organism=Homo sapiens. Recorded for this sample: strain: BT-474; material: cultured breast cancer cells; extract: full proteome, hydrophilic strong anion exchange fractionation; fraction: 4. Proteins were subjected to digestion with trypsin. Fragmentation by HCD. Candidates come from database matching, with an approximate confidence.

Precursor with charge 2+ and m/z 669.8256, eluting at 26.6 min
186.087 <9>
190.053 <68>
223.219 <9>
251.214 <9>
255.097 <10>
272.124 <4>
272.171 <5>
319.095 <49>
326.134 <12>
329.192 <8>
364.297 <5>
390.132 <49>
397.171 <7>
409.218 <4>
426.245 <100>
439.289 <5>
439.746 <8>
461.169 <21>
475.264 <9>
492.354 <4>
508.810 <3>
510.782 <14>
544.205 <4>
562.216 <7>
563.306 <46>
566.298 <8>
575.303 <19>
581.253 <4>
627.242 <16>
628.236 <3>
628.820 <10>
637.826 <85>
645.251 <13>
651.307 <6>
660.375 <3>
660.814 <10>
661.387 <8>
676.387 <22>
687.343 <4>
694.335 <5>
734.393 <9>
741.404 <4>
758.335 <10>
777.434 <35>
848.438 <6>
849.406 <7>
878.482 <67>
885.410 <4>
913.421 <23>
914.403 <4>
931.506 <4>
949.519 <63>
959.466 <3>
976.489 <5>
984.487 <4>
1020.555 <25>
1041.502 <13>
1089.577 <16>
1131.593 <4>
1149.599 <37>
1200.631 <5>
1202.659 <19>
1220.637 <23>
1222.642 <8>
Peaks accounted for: 426.25 y4 | 637.83 parent-CH4SO 2+ | 190.05 b1 | 878.48 y8 | 949.52 y9 | 319.10 b2 | 390.13 b3 | 563.31 y5 | 1149.60 y11 | 777.43 y7 | 1020.56 y10 | 676.39 y6 | 461.17 b4 | 575.30 y11 2+ | 510.78 y10 2+ | 645.25 b6-H2O | 326.13 b3-CH4SO | 660.81 parent-H2O 2+ | 255.10 b2-CH4SO | 758.34 b7-H2O | 475.26 y9 2+ | 329.19 y3 | 566.30 y11-H2O 2+ | 439.75 y8 2+ | 849.41 b8-CH4SO | 397.17 b4-CH4SO | 562.22 b5 | 272.17 y2 | 1131.59 y11-H2O | 272.12 EAA internal | 544.21 b5-H2O | 409.22 y4-NH3 | 931.51 y9-H2O
Call: (ac)-M(ox)EAATTLHPGPR
Probability: 0.99
Molecular formula: C56H91N17O19S; Theoretical neutral mass: 1337.6398 Da; Explained intensity: 77%; Source protein: Lysine-specific demethylase 5B (KDM5B, Q9UGL1); Organism: Homo sapiens